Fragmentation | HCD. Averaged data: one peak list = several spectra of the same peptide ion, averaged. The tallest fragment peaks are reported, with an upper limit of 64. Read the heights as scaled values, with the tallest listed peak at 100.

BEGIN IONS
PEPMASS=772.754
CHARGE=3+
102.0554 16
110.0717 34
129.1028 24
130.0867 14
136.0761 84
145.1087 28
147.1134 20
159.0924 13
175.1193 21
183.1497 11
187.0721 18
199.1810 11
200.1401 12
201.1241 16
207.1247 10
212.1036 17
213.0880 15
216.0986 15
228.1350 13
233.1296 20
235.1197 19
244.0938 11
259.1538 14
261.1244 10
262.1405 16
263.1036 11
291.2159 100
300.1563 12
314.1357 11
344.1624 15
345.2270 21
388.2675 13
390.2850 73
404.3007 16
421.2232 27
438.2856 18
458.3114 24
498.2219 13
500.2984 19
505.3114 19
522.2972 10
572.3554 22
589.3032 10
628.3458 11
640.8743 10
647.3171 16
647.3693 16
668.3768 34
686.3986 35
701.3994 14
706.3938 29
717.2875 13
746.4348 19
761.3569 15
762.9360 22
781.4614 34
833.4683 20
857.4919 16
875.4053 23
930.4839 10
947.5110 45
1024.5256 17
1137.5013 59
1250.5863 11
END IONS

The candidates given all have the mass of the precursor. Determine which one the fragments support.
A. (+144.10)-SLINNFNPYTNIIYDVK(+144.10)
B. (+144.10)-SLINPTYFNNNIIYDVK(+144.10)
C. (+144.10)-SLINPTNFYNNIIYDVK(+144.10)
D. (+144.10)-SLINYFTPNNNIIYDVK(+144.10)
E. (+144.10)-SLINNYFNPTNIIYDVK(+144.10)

A, (+144.10)-SLINNFNPYTNIIYDVK(+144.10). Matching the b and y ions to the spectrum gives 11 for A, 8 for B, 8 for C, 8 for D and 9 for E.

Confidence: 0.99
Peak assignments:
| m/z | ion |
|---|---|
| 291.2159 | y1 |
| 390.2850 | y2 |
| 505.3114 | y3 |
| 668.3768 | y4 |
| 781.4614 | y5 |
| 345.2270 | b2 |
| 458.3114 | b3 |
| 572.3554 | b4 |
| 686.3986 | b5 |
| 833.4683 | b6 |
| 947.5110 | b7 |
| 628.3458 | y9-NH3++ |
| 930.4839 | b7-NH3 |
| 589.3032 | internal-PYTNI |
| 136.0761 | imm. Y |
| 145.1087 | whole tag |